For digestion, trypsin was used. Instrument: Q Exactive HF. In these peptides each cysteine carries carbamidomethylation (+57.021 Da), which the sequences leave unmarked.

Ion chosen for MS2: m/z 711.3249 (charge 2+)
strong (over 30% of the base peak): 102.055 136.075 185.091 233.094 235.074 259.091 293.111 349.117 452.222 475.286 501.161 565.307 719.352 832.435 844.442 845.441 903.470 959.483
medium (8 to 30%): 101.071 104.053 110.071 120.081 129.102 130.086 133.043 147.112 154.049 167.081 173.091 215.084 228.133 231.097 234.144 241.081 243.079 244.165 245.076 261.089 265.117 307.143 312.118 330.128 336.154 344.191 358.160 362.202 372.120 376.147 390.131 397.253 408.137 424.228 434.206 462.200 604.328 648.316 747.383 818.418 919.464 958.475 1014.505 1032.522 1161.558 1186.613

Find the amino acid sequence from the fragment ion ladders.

The precursor m/z of 711.3249 at charge 2+ translates to a neutral mass of 1420.635 Da.

y ions: C-terminus first, starting mass water plus a proton (19.018):
y1 147.112: +128.094 = K
y2 234.144: +87.032 = S
y3 362.202: +128.058 = Q
y4 475.286: +113.084 = L/I
y5 604.328: +129.042 = E
y6 719.352: +115.024 = tentatively D
y7 832.435: +113.083 = L/I
y8 903.470: +71.035 = A
y9 1032.522: +129.052 = E
y10 1161.558: +129.036 = E
Step from the final y ion to the whole peptide (MH+): 260.08 = tentatively E + M, order unknown

b-ion series, N-terminus onward, starting at 1.007 (a proton):
b2 261.089: +260.082 = tentatively E + M, order unknown
b3 390.131: +129.042 = E

The steps fix <gap 260.082>EEAL<gap 115.024>ELQSK, where a mass stands for residues that they leave open. I and L are not distinguished.

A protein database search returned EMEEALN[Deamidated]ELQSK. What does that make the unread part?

EM weighs 260.083, for the gap of 260.082.
N[Deamidated] weighs 115.027, for the gap of 115.024.
Whole peptide: calculated 1420.639 Da, measured 1420.635.

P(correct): 99%
Interpreted peaks: immonium Q at 101.071; a(1) at 102.055; immonium M at 104.053; y(1)-H2O at 129.102; y(1)-NH3 at 130.086; y(1) at 147.112; a(2) at 233.094; y(2) at 234.144; b(2)-H2O at 243.079; b(2) at 261.089; int. EEA-H2O at 312.118; int. EEA at 330.128; y(3)-H2O at 344.191; int. LN[Deamidated]E at 358.160; y(3) at 362.202; b(3)-H2O at 372.120; b(3) at 390.131; y(4) at 475.286; b(4)-H2O at 501.161; y(5) at 604.328; y(6) at 719.352; y(7) at 832.435; y(8) at 903.470; y(9)-H2O at 1014.505; y(9) at 1032.522; y(10) at 1161.558